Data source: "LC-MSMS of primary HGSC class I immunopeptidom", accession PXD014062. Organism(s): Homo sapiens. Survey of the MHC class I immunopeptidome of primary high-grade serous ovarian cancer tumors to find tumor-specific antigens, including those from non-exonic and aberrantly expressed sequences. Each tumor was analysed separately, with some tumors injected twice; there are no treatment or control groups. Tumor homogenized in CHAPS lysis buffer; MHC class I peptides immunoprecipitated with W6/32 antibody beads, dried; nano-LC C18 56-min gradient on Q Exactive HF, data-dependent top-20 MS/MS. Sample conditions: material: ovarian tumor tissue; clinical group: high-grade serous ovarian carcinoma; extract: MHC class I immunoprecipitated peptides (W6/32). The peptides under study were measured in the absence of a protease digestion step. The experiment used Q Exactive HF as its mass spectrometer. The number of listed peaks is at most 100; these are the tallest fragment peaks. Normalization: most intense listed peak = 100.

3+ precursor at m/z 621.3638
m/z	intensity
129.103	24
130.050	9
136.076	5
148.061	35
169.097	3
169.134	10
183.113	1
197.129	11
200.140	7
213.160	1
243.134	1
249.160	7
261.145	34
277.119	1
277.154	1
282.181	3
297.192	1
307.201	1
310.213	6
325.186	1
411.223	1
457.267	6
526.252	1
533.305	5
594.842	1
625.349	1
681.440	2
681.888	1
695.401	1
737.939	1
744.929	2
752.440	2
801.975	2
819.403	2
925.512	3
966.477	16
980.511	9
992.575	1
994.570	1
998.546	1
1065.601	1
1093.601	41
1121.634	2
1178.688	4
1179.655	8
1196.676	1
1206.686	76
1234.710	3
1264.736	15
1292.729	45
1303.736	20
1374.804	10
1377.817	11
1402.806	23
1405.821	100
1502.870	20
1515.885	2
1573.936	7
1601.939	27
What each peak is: 130.05: y1-H2O+, 148.06: y1+, 169.10: internal PA, 169.13: internal PV-CO, 183.11: b2-NH3+, 197.13: internal PV, 200.14: b2+, 213.16: internal VL, 243.13: y2-H2O+, 261.15: y2+, 282.18: internal PAL, 297.19: b3+, 310.21: internal LPV, 411.22: b8-NH3++, 457.27: y4+, 526.25: internal PALED, 994.57: b9+, 1179.66: b11+, 1234.71: y11-H2O+, 1264.74: a12+, 1292.73: b12+, 1377.82: a13+, 1405.82: b13+, 1502.87: b14+, 1573.94: a15+, 1601.94: b15+
Candidates:
1) AKPALEDLRQGLLPVLE, probability 0.99
Molecular formula: C84H144N22O25 | Precursor mass error: +1.2 ppm | Explained intensity: 58% | Cleavages seen: 9 of 16 | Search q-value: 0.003 | From protein: Apolipoprotein A-I (APOA1, P02647) | Protein's organism: Homo sapiens | Residues whose order the peaks leave open: A1-K2, A4-R9, Q10-G11